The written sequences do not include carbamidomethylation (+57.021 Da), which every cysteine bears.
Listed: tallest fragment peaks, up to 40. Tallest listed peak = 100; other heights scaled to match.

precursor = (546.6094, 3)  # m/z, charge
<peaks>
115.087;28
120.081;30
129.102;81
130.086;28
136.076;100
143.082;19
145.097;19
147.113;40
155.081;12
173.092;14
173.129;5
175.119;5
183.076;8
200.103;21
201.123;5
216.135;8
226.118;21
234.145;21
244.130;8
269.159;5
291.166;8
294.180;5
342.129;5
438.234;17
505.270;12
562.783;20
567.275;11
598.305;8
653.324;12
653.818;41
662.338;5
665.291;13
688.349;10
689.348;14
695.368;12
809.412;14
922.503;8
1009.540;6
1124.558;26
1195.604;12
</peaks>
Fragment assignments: 129.102: y1-H2O, 653.818: y12-NH3^2+, 147.113: y1, 120.081: Imm-F, 115.087: a2, 130.086: y1-NH3, 1124.558: y10, 234.145: y2, 226.118: b3-H2O, 200.103: int AQ, 562.783: y10^2+, 143.082: b2, 145.097: int AT-CO, 438.234: y4, 173.092: int AT, 809.412: y7, 689.348: y13-NH3^2+, 505.270: y9^2+, 653.324: y12-H2O^2+, 155.081: int AT-H2O, 1195.604: y11, 695.368: y6, 567.275: y5, 598.305: y11^2+, 922.503: y8, 291.166: y3, 216.135: a3, 244.130: b3, 1009.540: y9, 662.338: y12^2+, 173.129: int SL-CO, 201.123: int SL
Putative peptide: AATAQAN[+0.9840]SLNKEFGSK - 99%
Modified residues: deamidation on N7; Chemical formula: C69H112N20O26; Calculated mass: 1636.8057 Da; Error: +0.4 ppm; Cleavages seen: 14 of 15; Precursor neutral mass: 1636.806 Da

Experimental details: Material from Arabidopsis thaliana was analysed. Recorded for this sample: strain: Col-0; material: roots; treatment: naphthyl acetic acid; dose: 5 µM; time: 3 days after treatment (17 days growth); medium: 0.3x Murashige and Skoog, 1% sucrose, liquid; extract: anti-GFP co-immunoprecipitation of crosslinked microsomes. Digestion enzyme: trypsin. Data were collected on Q Exactive.